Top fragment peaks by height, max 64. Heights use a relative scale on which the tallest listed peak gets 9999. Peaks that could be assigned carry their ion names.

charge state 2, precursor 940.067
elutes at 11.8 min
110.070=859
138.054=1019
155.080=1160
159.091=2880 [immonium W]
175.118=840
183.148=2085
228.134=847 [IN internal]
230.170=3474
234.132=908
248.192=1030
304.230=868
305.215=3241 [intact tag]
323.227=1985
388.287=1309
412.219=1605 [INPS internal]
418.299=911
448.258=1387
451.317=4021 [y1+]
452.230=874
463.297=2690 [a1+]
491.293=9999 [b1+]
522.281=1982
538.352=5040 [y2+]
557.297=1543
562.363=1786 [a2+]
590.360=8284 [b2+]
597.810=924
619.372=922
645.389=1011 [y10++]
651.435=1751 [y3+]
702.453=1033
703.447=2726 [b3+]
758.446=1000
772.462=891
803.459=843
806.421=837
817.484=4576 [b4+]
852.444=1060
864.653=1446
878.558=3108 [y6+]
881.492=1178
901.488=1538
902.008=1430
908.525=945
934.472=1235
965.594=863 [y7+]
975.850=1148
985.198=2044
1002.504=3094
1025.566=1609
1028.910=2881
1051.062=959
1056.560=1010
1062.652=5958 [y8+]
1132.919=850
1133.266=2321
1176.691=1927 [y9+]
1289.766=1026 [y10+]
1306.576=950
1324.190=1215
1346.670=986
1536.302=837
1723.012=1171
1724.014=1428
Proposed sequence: (tmtpro)-WVINPSGGLISK(tmtpro), 99%
Modified residues: a TMTpro tag on the N-terminus and a TMTpro tag on K12
Bond coverage: 9 of 11
Species: Homo sapiens
Observed mass: 1878.119 Da
Order taken from the database: G7-L9

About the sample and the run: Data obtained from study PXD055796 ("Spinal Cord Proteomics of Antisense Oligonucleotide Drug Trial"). The material is from Homo sapiens. Recorded for this sample: run type: fraction series; material: spinal cord tissue; extract: high-pH reversed-phase peptide fraction; fraction: 43. Digested with trypsin. Instrument and fragmentation method: Orbitrap Astral, HCD.